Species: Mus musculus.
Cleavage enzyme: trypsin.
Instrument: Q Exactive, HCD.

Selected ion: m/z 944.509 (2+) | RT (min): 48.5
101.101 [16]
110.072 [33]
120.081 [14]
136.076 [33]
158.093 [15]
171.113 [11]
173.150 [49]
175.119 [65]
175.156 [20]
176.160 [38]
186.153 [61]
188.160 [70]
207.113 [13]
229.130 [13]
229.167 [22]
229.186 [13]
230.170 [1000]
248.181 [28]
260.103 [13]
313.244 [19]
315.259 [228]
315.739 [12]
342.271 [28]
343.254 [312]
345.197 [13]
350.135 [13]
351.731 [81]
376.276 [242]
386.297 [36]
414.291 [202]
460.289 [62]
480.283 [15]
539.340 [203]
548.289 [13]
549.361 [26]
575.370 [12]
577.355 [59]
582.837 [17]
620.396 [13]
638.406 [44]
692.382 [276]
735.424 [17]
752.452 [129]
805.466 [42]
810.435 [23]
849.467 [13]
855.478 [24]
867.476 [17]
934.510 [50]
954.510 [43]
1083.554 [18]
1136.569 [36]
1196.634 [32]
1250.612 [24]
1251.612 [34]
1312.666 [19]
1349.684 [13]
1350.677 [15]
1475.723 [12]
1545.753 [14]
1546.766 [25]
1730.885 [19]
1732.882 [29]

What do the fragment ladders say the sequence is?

Precursor: m/z 944.509; charge: 2+; neutral mass: 1887.003 Da.

In the y series, reading runs from the C-terminus and begins at water plus a proton (19.018):
y1 376.276: +357.258 = K(+229.16)
y2 539.340: +163.064 = Y
y3 638.406: +99.066 = V
y4 752.452: +114.046 = N
y5 867.476: +115.024 = D
y6 954.510: +87.034 = S
y7 1083.554: +129.044 = tentatively E
y8 1196.634: +113.080 = L/I
y? 1545.753: +349.119 = an unread stretch
Step from the final y ion to the whole peptide (MH+): 342.26 = L/I with the terminal +229.16

b ions in order from the N-terminus, measured from a proton (1.007):
b1 343.254: +342.247 = L/I with the terminal +229.16
b2 414.291: +71.037 = A
b3 577.355: +163.064 = Y
b4 692.382: +115.027 = D
b5 805.466: +113.084 = L/I
b6 934.510: +129.044 = tentatively E
b8 1136.569: +202.059 = a gap (could be A + M, or D + S, in either order)
b9 1250.612: +114.043 = N
b10 1349.684: +99.072 = V
Gap between the last b ion and the whole peptide (MH+, less water): 520.32 = a gap (could be K(+229.16) + Y, in either order)

Combined: (+229.16)-LAYDL[129.044]SDNVYK(+229.16). These steps give only the mass of each gap. Any L could be I.

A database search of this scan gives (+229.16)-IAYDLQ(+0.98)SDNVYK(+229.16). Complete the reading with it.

Q(+0.98) accounts for the 129.044 gap (calc. 129.043).
Whole peptide: calculated 1887.003 Da, measured 1887.003.

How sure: 99%
Peak assignments: 136.076 is immonium Y; 230.170 is cleaved tag; 315.259 is a1; 343.254 is b1; 350.135 is internal AYD; 376.276 is y1; 386.297 is a2; 414.291 is b2; 539.340 is y2; 549.361 is a3; 577.355 is b3; 620.396 is y3-H2O; 638.406 is y3; 692.382 is b4; 735.424 is y4-NH3; 752.452 is y4; 805.466 is b5; 849.467 is y5-H2O; 867.476 is y5; 934.510 is b6; 954.510 is y6; 1083.554 is y7; 1136.569 is b8; 1196.634 is y8; 1250.612 is b9; 1251.612 is b9 13C; 1349.684 is b10; 1350.677 is b10 13C; 1545.753 is y11; 1546.766 is y11 13C